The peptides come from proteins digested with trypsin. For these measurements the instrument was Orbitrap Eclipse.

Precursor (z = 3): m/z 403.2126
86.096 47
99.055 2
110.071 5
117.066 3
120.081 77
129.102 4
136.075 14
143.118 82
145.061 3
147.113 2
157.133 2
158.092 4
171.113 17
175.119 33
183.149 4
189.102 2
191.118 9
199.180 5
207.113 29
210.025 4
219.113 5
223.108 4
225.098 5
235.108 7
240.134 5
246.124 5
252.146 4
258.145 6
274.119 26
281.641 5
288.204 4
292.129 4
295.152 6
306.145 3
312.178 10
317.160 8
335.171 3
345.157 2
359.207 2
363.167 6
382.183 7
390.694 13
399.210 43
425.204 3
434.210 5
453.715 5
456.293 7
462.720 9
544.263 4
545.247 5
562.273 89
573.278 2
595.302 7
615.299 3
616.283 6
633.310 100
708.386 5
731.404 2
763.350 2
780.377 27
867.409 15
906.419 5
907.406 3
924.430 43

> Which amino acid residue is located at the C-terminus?
It is arginine (R).

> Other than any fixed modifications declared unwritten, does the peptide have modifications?
None to report.

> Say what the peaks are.
175.119,y1
312.178,y2
399.210,y3
562.273,y4
281.641,y4++
633.310,y5
317.160,y5++
780.377,y6
390.694,y6++
867.409,y7
434.210,y7++
924.430,y8
462.720,y8++
171.113,b2
158.092,y1-NH3
295.152,y2-NH3
382.183,y3-NH3
544.263,y4-H2O
545.247,y4-NH3
615.299,y5-H2O
616.283,y5-NH3
763.350,y6-NH3
425.204,y7-H2O++
906.419,y8-H2O
907.406,y8-NH3
453.715,y8-H2O++
143.118,a2
117.066,internal GS-CO
145.061,internal GS
191.118,internal FA-CO
207.113,internal SF-CO
219.113,internal FA
225.098,internal SH
235.108,internal SF
240.134,internal IGS-H2O
258.145,internal IGS
274.119,internal GSF-H2O
292.129,internal GSF
306.145,internal SFA
363.167,internal GSFA
86.096,L/I immonium
110.071,H immonium
120.081,F immonium
136.075,Y immonium

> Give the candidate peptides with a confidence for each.
GLIGSFAYSHR
Conf.: confident

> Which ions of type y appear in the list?
y1, y2, y3, y4, y5, y6, y7 and y8.

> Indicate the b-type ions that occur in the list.
b2.

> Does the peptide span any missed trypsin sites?
No missed sites.